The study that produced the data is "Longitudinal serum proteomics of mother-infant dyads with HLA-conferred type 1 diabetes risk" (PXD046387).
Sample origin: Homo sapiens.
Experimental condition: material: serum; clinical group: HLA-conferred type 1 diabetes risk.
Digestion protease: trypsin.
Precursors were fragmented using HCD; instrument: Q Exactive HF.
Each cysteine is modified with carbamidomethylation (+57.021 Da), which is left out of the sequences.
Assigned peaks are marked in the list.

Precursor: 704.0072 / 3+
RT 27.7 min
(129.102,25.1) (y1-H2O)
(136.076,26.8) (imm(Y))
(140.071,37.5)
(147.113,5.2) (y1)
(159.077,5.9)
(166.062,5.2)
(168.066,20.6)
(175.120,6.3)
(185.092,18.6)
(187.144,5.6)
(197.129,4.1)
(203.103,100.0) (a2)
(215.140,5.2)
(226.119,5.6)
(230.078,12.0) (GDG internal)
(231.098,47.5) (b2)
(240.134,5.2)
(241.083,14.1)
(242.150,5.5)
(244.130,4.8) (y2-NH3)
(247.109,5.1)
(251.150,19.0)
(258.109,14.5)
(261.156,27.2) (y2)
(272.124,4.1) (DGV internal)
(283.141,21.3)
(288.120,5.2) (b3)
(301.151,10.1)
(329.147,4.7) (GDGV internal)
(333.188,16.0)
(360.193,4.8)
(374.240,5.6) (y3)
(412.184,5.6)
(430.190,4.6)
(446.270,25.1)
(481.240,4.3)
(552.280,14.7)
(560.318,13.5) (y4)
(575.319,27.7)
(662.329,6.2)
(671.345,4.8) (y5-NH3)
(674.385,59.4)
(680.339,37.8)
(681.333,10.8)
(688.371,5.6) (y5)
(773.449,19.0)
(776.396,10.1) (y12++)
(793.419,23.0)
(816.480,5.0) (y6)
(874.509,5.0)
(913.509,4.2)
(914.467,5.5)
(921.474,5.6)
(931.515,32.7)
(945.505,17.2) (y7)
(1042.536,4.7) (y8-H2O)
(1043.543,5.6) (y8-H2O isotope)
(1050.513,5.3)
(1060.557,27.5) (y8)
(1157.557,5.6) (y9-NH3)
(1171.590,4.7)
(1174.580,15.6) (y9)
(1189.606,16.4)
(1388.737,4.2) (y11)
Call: TEGDGVYTLNN(+0.98)EKQWINK
Reliability: 90%
Not ruled out: TEGDGVYTLN(+0.98)NEKQWINK, 5%
These differ only in where the modification sits.
Modified residues: deamidation on N11 | Theoretical neutral mass: 2109.0015 Da | Backbone bonds with an ion: 13 of 17 | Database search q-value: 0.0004 | Protein match: Haptoglobin (HP, P00738) | Residues: 119-136 | Organism: Homo sapiens | Observed mass: 2109.000 Da | Order taken from the database: T1-E2, D4-V6, T8-L9